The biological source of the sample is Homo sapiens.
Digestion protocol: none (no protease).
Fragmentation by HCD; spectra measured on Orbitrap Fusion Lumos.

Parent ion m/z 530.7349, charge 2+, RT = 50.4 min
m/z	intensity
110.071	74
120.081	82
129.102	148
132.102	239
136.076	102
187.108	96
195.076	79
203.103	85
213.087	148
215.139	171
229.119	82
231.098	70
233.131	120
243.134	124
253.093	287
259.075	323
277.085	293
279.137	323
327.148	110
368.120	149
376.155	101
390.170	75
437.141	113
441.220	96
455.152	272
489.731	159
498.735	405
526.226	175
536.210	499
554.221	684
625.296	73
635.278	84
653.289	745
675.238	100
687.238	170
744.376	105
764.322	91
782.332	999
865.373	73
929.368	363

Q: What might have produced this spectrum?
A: {"DHDSVVEM(+15.99)I": "99%"}

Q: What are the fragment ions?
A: 110.071 -> imm H | 132.102 -> y1 | 187.108 -> SV internal | 215.139 -> y2-CH4SO | 229.119 -> VE internal | 253.093 -> b2 | 259.075 -> EM(+15.99)-H2O internal | 277.085 -> EM(+15.99) internal | 279.137 -> y2 | 327.148 -> b6(2+) | 368.120 -> b3 | 376.155 -> VEM(+15.99) internal | 390.170 -> y3-H2O | 437.141 -> b4-H2O | 455.152 -> b4 | 498.735 -> precursor-CH4SO(2+) | 526.226 -> a5 | 536.210 -> b5-H2O | 554.221 -> b5 | 625.296 -> a6 | 635.278 -> b6-H2O | 653.289 -> b6 | 744.376 -> y7-CH4SO | 764.322 -> b7-H2O | 782.332 -> b7 | 865.373 -> b8-CH4SO | 929.368 -> b8